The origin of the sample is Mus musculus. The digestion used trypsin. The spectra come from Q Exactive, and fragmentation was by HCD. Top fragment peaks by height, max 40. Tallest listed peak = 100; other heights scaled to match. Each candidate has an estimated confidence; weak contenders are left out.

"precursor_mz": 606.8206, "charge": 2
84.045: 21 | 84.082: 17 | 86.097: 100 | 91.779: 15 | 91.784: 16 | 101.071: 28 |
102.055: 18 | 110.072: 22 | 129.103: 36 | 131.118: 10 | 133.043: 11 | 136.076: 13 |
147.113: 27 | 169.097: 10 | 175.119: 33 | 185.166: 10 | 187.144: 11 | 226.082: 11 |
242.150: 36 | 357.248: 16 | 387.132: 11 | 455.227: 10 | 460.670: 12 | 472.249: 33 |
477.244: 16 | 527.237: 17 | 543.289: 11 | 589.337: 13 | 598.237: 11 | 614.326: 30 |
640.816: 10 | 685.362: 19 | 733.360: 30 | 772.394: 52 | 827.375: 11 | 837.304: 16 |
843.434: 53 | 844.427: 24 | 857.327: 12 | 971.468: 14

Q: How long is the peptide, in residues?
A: 13 residues long.

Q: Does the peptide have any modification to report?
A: No.

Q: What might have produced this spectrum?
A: AGLQASAAAPEAR (secure, 99%)

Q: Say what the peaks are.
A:
84.045	imm(E-H2O)
86.097	imm(L/I)
101.071	a2
102.055	imm(E)
169.097	int(AP)
175.119	y1
242.150	b3
455.227	y4-NH3
472.249	y4
477.244	y10-H2O++
543.289	y5
614.326	y6
685.362	y7
772.394	y8
843.434	y9

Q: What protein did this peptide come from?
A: AMP deaminase 2 (Ampd2, Q9DBT5), residues 20 to 32.

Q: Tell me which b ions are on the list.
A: b3.

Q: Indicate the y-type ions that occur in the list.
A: y1, y4, y5, y6, y7, y8 and y9.

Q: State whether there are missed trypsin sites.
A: None.